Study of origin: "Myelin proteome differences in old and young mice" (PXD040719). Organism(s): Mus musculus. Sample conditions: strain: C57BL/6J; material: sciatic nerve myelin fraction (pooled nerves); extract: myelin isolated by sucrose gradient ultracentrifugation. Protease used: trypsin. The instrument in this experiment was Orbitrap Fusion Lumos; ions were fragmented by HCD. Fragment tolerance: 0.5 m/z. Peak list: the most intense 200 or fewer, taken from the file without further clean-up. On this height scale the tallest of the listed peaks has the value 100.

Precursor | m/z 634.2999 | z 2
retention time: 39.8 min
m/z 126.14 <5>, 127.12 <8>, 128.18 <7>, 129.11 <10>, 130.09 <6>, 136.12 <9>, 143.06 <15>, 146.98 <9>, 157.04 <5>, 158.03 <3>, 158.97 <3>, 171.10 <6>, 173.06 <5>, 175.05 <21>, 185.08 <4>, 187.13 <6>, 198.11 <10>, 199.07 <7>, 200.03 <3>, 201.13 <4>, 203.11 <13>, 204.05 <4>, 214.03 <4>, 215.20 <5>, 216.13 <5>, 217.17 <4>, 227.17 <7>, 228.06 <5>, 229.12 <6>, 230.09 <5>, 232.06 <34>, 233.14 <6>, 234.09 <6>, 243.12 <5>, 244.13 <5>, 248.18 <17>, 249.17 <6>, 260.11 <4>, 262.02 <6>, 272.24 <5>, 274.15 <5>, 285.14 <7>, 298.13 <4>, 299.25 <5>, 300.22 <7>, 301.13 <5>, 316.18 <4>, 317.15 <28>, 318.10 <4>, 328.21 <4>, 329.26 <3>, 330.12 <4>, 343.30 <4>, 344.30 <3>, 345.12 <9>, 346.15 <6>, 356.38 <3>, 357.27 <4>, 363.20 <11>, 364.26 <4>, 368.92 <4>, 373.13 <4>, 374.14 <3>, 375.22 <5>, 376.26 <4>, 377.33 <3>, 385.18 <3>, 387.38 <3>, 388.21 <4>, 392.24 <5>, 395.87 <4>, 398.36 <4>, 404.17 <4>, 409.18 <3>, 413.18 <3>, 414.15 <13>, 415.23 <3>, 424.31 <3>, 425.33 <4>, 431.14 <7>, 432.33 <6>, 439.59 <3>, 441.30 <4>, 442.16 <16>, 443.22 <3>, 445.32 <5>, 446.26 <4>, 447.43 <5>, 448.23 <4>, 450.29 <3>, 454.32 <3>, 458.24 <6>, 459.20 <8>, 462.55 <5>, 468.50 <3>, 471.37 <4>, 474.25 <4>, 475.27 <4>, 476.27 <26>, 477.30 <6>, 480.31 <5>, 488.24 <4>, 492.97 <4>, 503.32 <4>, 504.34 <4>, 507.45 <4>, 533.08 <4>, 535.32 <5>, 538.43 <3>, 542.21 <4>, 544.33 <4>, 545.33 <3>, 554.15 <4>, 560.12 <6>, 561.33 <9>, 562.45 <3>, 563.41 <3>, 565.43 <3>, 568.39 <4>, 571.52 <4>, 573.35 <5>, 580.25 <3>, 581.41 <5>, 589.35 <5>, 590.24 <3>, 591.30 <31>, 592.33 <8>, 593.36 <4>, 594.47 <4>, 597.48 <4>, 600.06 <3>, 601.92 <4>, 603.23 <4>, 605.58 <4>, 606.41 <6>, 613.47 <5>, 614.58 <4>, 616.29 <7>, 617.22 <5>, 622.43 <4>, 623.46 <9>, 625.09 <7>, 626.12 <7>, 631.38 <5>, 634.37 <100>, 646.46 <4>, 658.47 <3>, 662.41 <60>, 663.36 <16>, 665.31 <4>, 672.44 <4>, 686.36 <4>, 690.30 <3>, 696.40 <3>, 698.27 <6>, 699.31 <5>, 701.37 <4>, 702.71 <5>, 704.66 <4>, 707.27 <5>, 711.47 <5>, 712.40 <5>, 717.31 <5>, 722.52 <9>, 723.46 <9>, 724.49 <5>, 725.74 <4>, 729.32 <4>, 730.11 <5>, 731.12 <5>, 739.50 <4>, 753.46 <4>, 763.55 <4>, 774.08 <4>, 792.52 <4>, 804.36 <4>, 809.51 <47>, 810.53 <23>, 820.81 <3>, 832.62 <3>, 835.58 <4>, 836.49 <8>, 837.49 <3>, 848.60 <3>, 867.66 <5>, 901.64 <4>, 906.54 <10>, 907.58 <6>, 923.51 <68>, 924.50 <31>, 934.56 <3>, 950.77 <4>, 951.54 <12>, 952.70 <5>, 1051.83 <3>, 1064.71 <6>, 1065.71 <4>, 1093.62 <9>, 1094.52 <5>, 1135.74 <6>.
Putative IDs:
#1 ACGLNFADLMGR (secure, 99%)
Molecular formula: C53H86N16O16S2
Calculated monoisotopic mass: 1266.5849 Da
Bond coverage: 7 of 11
From protein: Synaptic vesicle membrane protein VAT-1 homolog (Vat1, Q62465)
Precursor neutral mass: 1266.585 Da
Order not fixed by the main ion series: A1-C2, G3-L4, M10-R12
Explained peaks:
ion	m/z
y3+	363.20
y4+	476.27
y5+	591.30
y6+	662.41
y7+	809.51
y8+	923.51
y10+	1093.62
b4+	345.12
b5+	459.20
b6+	606.41
y4-H2O+	458.24
b3-H2O+	214.03
b5-NH3+	442.16
a2+	146.98
a4+	317.15
a5+	431.14
b2+ or y1+	175.05
b3+ or y2+	232.06
b5-NH3+ isotope	443.22
y4+ isotope	477.30
y5+ isotope	592.33
y6+ isotope	663.36
y7+ isotope	810.53
y8+ isotope	924.50
y10+ isotope	1094.52